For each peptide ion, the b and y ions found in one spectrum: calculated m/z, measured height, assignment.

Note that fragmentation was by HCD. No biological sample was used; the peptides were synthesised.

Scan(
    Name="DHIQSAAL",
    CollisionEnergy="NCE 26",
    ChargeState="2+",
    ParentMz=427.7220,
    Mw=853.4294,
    mz_values=np.array([132.10,203.14,253.09,291.14,326.66,366.18,494.24,581.27,652.30,723.34]),
    intensity_values=np.array([999,380,180,50,70,260,240,290,529,689]),
    ion=["y1","y2","b2","b5++","b6++","b3","b4","b5","b6","b7"]
)

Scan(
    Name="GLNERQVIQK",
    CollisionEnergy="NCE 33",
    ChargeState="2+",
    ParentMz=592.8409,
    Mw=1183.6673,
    mz_values=np.array([147.11,171.11,275.17,285.16,349.68,386.25,388.26,399.22,414.20,455.76,487.32,507.79,519.79,564.33,570.30,615.38,698.36,771.48,797.43,900.53,910.51,1014.57,1038.57]),
    intensity_values=np.array([340,80,310,40,70,20,160,130,20,40,20,90,20,30,120,20,270,50,829,40,999,110,340]),
    ion=["y1","b2","y2","b3","b6++","y6++","y3","b7++","b4","b8++","y4","y8++","b9++","y9++","b5","y5","b6","y6","b7","y7","b8","y8","b9"]
)

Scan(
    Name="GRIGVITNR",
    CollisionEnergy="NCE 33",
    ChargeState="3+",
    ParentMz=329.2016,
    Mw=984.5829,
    mz_values=np.array([175.12,214.13,289.16,327.21,384.24,390.21,483.30,503.29,596.39]),
    intensity_values=np.array([420,190,200,50,480,999,509,250,30]),
    ion=["y1","b2","y2","b3","b4","y3","b5","y4","b6"]
)

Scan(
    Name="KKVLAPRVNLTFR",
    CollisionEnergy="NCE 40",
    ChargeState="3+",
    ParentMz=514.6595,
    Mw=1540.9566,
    mz_values=np.array([129.10,175.12,257.20,322.19,356.27,423.24,501.80,536.32,537.31,593.86,643.39,650.36,707.44,749.43]),
    intensity_values=np.array([639,300,50,30,30,30,140,20,180,509,999,60,549,70]),
    ion=["b2++","y1","b2","y2","b3","y3","y8++","y4","y9++","y10++","y11++","y5","y12++","y6"]
)

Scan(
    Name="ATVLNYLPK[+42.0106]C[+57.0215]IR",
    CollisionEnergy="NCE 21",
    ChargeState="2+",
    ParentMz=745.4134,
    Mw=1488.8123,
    mz_values=np.array([173.09,175.12,272.16,288.20,385.24,448.23,499.29,553.29,609.84,618.34,659.37,662.35,715.39,775.43,828.48,991.54,1042.59,1105.58,1218.67,1315.71]),
    intensity_values=np.array([20,30,90,10,100,40,70,20,100,20,70,130,999,130,410,230,20,350,100,10]),
    ion=["b2","y1","b3","y2","b4","y3","b5","y8++","y9++","y4","y10++","b6","y5","b7","y6","y7","b9","y8","y9","b11"]
)

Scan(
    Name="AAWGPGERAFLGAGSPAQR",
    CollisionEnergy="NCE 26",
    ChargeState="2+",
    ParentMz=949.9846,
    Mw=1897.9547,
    mz_values=np.array([175.12,471.27,615.32,615.84,743.38,757.40,785.91,856.46,878.95,1003.53,1043.51,1074.57,1156.59,1213.61,1284.65,1428.70,1596.79,1724.85]),
    intensity_values=np.array([999,384,192,884,384,346,461,192,384,230,230,307,307,154,230,577,230,577]),
    ion=["y1","y4","y6","y12++","y8","y15++","y16++","y9","y17++","y10","b10","y11","b11","b12","b13","b15","b17","b18"]
)

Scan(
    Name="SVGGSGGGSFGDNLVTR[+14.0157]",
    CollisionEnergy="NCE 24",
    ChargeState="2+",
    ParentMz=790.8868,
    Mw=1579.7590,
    mz_values=np.array([187.11,189.13,244.13,290.18,301.15,388.18,389.25,445.20,502.23,502.33,559.25,568.79,597.30,616.38,640.82,646.28,669.33,697.84,731.40,747.37,788.43,793.35,935.49,965.40,1022.53,1079.55,1136.57,1192.52,1193.59,1280.62,1291.59,1337.64,1392.64,1394.67]),
    intensity_values=np.array([50,30,10,90,30,50,60,20,20,20,20,10,40,60,100,40,140,999,50,40,310,40,190,20,120,140,140,20,210,50,20,20,10,80]),
    ion=["b2","y1","b3","y2","b4","b5","y3","b6","b7","y4","b8","y11++","y12++","y5","y13++","b9","y14++","y15++","y6","y16++","y7","b10","y8","b12","y9","y10","y11","b14","y12","y13","b15","y14","b16","y15"]
)

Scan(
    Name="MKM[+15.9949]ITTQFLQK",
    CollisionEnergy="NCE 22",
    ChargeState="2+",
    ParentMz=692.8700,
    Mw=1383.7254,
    mz_values=np.array([147.11,260.14,275.17,388.26,407.18,520.26,535.32,555.79,563.30,619.82,621.31,627.35,663.38,722.36,764.43,850.42,865.48,978.56,997.48,1110.57,1125.60,1238.63]),
    intensity_values=np.array([243,871,228,114,385,357,185,57,157,71,185,442,100,43,300,128,599,642,86,171,999,185]),
    ion=["y1","b2","y2","y3","b3","b4","y4","b9++","y9++","b10++","b5","y10++","y5","b6","y6","b7","y7","y8","b8","b9","y9","b10"]
)

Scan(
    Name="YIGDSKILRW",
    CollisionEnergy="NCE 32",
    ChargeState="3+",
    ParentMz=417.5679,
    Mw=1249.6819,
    mz_values=np.array([205.10,277.15,358.23,361.20,401.75,449.20,459.26,474.28,487.77,544.32,587.37,715.46,802.49,917.52,974.54]),
    intensity_values=np.array([50,50,80,130,280,10,70,559,410,160,999,140,200,50,130]),
    ion=["y1","b2","y5++","y2","y6++","b4","y7++","y3","y8++","y9++","y4","y5","y6","y7","y8"]
)

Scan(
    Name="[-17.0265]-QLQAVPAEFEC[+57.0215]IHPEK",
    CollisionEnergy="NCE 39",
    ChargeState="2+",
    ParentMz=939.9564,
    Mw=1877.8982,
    mz_values=np.array([147.11,225.12,276.16,353.18,373.21,424.22,510.27,783.38,1059.49,1356.63]),
    intensity_values=np.array([10,80,10,999,90,160,40,10,10,40]),
    ion=["y1","b2","y2","b3","y3","b4","y4","y6","y8","y11"]
)

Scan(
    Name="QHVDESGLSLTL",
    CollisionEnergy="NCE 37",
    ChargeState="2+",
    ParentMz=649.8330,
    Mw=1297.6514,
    mz_values=np.array([132.10,233.15,266.12,365.19,480.22,609.26,696.29,753.32,866.40,953.43,1066.52]),
    intensity_values=np.array([330,999,210,250,60,160,100,539,360,340,50]),
    ion=["y1","y2","b2","b3","b4","b5","b6","b7","b8","b9","b10"]
)

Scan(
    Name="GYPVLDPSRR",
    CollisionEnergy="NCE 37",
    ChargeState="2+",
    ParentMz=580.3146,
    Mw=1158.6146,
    mz_values=np.array([175.12,221.09,315.67,318.14,331.22,372.21,417.21,418.25,421.75,470.27,515.30,530.30,551.80,630.33,645.32,743.42,842.48,939.54,985.51]),
    intensity_values=np.array([549,70,30,160,20,50,40,10,50,999,959,20,40,70,20,120,50,90,30]),
    ion=["y1","b2","y5++","b3","y2","y6++","b4","y3","y7++","y8++","y4","b5","y9++","y5","b6","y6","y7","y8","b9"]
)

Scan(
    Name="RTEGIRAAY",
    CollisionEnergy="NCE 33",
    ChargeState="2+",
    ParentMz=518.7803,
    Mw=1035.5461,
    mz_values=np.array([182.08,253.12,258.16,279.16,324.16,357.21,387.20,392.72,428.24,444.22,480.26,557.30,593.34,650.36,779.40,880.45]),
    intensity_values=np.array([999,340,80,40,50,839,390,220,619,330,120,480,40,679,400,829]),
    ion=["y1","y2","b2","b5++","y3","b6++","b3","b7++","b8++","b4","y4","b5","y5","y6","y7","y8"]
)